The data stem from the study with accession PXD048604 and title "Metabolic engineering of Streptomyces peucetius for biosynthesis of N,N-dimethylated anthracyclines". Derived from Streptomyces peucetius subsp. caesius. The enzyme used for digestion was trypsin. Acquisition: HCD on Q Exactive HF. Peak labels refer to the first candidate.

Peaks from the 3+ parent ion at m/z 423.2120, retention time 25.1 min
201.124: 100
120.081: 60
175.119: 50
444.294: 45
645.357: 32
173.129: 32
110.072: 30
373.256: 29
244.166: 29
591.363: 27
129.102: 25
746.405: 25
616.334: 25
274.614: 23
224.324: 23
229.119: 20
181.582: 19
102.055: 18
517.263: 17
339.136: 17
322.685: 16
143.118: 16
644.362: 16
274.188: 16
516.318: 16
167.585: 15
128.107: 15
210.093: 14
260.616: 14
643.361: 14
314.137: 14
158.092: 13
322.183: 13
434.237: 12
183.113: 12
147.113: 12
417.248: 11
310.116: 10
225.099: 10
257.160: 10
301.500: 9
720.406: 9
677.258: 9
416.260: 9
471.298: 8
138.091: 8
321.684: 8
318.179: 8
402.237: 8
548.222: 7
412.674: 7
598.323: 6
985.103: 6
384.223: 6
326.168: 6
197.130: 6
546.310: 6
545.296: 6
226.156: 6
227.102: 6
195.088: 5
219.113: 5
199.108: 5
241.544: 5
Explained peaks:
ion	m/z
y1	175.12
y2	274.19
y3	373.26
y4	444.29
y5	591.36
y6	720.41
b2	225.10
b3++	181.58
b4++	210.09
b5	548.22
b5++	274.61
b6	677.26
b6++	339.14
b7++	412.67
y1-NH3	158.09
y2-NH3	257.16
int FAV	318.18
int FAVV	417.25
imm E	102.06
imm H	110.07
imm F	120.08
First choice: HSHGEEFAVVR (confidence 0.99)
Calculated mass: 1266.6105 Da; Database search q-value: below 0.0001; Neutral mass: 1266.614 Da; Residues whose order the peaks leave open: H1-S2